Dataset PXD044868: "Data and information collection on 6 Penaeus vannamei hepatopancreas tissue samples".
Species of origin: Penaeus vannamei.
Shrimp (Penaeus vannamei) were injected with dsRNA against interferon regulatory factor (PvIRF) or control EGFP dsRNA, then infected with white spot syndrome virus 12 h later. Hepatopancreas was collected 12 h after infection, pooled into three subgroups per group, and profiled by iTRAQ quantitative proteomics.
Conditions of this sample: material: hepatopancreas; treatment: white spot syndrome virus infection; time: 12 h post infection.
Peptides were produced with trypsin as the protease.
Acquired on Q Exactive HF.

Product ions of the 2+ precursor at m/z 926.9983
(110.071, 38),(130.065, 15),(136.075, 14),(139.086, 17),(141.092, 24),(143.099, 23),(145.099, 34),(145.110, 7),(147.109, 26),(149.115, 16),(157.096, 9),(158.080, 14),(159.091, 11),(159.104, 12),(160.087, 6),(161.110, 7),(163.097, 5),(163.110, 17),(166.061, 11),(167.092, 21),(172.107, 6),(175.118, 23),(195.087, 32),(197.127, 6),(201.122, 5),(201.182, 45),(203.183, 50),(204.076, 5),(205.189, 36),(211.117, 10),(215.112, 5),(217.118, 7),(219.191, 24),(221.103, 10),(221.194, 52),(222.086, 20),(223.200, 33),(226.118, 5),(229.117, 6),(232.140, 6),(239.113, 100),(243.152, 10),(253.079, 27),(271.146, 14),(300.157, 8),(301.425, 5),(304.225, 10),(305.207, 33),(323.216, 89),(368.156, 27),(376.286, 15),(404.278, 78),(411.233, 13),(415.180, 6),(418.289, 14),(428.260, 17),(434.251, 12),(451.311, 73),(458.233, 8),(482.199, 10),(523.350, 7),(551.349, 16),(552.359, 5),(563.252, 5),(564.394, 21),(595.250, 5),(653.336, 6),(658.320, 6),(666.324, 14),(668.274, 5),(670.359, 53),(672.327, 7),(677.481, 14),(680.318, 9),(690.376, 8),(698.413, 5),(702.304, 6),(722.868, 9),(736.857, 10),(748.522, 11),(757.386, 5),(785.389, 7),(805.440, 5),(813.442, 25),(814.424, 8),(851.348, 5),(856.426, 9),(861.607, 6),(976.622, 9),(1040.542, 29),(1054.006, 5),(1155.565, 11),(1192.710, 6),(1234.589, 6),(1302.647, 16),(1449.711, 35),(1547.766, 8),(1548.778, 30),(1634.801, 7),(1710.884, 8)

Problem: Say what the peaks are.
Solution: [(175.118, "y(1)"), (215.112, "y(2)-NH3"), (232.140, "y(2)"), (300.157, "internal-DIA"), (376.286, "a(1)"), (404.278, "b(1)"), (411.233, "y(4)-NH3"), (428.260, "y(4)"), (523.350, "a(2)"), (551.349, "b(2)"), (653.336, "y(6)-NH3"), (670.359, "y(6)"), (698.413, "b(3)"), (785.389, "y(7)"), (813.442, "b(4)"), (856.426, "y(8)"), (1040.542, "y(10)"), (1155.565, "y(11)"), (1302.647, "y(12)"), (1449.711, "y(13)")]

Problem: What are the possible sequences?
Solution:
- [iTRAQ8plex]-VFFDIAADNQPVGR: very strong

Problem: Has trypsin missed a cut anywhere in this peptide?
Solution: Missed sites: 0.

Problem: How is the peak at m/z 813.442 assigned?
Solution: The ion at m/z 813.442 is b(4), corresponding to the first 4 residues (VFFD), charge 1+.

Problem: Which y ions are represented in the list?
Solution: y1, y2, y4, y6, y7, y8, y10, y11, y12 and y13.

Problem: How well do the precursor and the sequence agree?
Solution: Computed m/z 926.9966, giving +1.9 ppm error.